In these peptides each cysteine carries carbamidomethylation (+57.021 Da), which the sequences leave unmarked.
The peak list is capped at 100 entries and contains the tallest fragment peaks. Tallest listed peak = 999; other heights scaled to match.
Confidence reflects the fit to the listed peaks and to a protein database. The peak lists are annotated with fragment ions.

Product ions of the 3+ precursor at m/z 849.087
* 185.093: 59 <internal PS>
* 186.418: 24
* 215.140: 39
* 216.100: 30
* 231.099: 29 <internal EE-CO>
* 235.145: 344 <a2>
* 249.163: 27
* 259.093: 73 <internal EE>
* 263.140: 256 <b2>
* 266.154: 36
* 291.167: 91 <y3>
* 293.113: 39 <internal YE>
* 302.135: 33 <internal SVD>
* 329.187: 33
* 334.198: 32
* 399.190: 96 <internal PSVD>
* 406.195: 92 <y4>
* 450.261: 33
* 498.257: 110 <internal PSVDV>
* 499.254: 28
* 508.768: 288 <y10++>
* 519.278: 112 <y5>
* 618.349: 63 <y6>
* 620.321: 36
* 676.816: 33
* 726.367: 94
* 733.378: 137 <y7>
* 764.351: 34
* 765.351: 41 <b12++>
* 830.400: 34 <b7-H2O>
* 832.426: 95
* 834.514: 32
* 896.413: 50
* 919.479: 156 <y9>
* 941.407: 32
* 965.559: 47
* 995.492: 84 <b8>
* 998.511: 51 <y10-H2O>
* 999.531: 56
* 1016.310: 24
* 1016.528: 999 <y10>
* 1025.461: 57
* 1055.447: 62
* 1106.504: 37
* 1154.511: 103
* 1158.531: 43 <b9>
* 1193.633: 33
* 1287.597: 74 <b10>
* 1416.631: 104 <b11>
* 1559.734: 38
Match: VYVDNKEFYEEIPSVDVIDGSK
Chance of being right: 99%
Chemical formula: C115H173N25O40; Neutral mass: 2544.239 Da

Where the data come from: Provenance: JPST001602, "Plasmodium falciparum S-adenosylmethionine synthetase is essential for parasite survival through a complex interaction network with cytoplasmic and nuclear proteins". Conditions of this sample: organism: Plasmodium falciparum; strain: NF54; extract: streptavidin pull-down of biotinylated proteins; method: nanoLC-MS/MS Orbitrap Exploris 480 DDA positive mode. Protease for the digest: trypsin. Peptide fragmentation: HCD.